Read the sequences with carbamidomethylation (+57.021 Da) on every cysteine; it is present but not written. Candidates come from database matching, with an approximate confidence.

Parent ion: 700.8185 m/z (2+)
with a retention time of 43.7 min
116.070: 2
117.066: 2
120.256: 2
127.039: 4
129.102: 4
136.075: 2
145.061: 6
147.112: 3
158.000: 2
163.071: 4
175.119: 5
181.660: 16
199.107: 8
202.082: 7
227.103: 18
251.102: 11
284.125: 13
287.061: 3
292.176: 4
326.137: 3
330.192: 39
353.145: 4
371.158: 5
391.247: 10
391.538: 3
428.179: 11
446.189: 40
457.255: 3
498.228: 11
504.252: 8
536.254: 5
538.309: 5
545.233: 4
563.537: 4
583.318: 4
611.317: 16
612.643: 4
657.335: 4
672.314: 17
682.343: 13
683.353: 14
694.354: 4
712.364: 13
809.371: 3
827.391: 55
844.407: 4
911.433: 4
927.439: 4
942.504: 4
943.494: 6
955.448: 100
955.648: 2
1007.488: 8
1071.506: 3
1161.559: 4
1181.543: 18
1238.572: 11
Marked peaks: {"163.071": "y2 +SG", "446.189": "y5 +PEG", "498.228": "b4", "611.317": "b5 +L", "712.364": "b6 +T", "827.391": "b7 +D", "955.448": "b8 +Q", "1181.543": "b10 +PE", "1238.572": "b11 +G", "145.061": "y2-H2O", "202.082": "y3-H2O", "428.179": "y5-H2O", "694.354": "b6-H2O", "809.371": "b7-H2O", "583.318": "a5", "199.107": "int PE-CO", "227.103": "int PE", "284.125": "int PEG", "371.158": "int PEGS"}
Suggested sequence: [-17.0265]-QRTELTDQPEGSG
Estimated confidence: near certain, 99%
Alternative assignments: none close
Elemental formula: C56H89N17O25; Error: +0.6 ppm; Bonds covered: 7 of 12; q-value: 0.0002; Protein match: Cysteine dioxygenase (Rv1065, O53413); Position in protein: 176-188; Taxon: Mycobacterium tuberculosis; Neutral mass: 1399.622 Da; Stretches of unproven order: Q1-E4, P9-E10, S12-G13

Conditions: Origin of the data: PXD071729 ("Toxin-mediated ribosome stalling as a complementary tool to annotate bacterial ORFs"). The sample material stems from Mycobacterium tuberculosis H37Rv. The sample was digested using trypsin. Spectra from Orbitrap Eclipse.